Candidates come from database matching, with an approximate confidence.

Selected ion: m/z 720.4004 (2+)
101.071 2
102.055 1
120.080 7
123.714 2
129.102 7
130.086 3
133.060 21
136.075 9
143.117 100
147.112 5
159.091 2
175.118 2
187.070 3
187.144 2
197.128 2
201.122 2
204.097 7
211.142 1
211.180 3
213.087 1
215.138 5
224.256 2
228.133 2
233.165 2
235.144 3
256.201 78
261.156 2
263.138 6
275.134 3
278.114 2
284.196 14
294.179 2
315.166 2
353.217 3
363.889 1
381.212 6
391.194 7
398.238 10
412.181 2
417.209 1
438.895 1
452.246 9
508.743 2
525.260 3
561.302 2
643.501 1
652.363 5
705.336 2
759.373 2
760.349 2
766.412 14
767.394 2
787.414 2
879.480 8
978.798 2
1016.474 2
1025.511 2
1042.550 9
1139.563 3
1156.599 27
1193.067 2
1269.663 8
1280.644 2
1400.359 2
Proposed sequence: (cam)-LLNYINSIASFK (85%)
Modified residues: carbamidomethylation on the N-terminus
Monoisotopic mass: 1438.7820 Da
Mass error: +2.9 ppm
Share of listed intensity explained: 76%
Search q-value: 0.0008
Protein: ATP synthase subunit alpha, mitochondrial (atp1, Q9XPJ9)
Observed mass: 1438.786 Da
Assigned peaks: 120.080 (imm F); 129.102 (y1-H2O); 130.086 (y1-NH3); 136.075 (imm Y); 143.117 (a1); 147.112 (y1); 201.122 (internal SI); 228.133 (internal LN); 256.201 (a2); 278.114 (internal NY); 284.196 (b2); 294.179 (y2); 315.166 (internal INS); 381.212 (y3); 391.194 (internal LNY); 398.238 (b3); 452.246 (y4); 561.302 (b4); 652.363 (y6); 766.412 (y7); 879.480 (y8); 1042.550 (y9); 1139.563 (y10-NH3); 1156.599 (y10); 1269.663 (y11)

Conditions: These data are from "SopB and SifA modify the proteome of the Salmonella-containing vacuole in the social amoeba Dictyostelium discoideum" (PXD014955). The study's record names Dictyostelium discoideum and Salmonella enterica subsp. enterica serovar Typhimurium str. 14028S. Proteins were subjected to digestion with trypsin. Fragment spectra were generated by HCD and measured on Q Exactive.